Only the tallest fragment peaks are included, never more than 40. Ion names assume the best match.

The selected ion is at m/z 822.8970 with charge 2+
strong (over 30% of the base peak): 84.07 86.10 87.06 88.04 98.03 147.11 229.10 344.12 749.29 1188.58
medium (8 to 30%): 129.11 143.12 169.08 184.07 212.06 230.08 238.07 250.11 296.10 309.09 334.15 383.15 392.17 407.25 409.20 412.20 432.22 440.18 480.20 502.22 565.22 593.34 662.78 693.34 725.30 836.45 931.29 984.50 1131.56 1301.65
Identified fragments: 86.10 immonium L/I | 87.06 a1 | 88.04 immonium D | 129.11 y1-18 | 147.11 y1 | 229.10 b2 | 230.08 internal ND | 334.15 internal WF | 344.12 b3 | 407.25 y3 | 440.18 b4-17 | 593.34 y4 | 984.50 y7 | 1131.56 y8 | 1188.58 y9 | 1301.65 y10
Assignment: NNDLGFNYNWFLK (confidence 99%)
Elemental formula: C78H105N19O21
Theoretical neutral mass: 1643.7732 Da
Backbone bonds with an ion: 8 of 12
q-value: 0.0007
Protein match: Uncharacterized protein LOC551661 (LOC551661, A0A7M7R7T4)
Species: Apis mellifera
Precursor neutral mass: 1643.779 Da
Order not fixed by the main ion series: N7-N9, F11-L12

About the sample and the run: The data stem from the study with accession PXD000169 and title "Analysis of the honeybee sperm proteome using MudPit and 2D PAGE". The analysed material came from Apis mellifera. Recorded for this sample: material: sperm; time: adult male, 2-3 weeks after emergence; method: MudPIT, strong cation exchange then C18, Agilent QTOF. Proteins were digested with trypsin.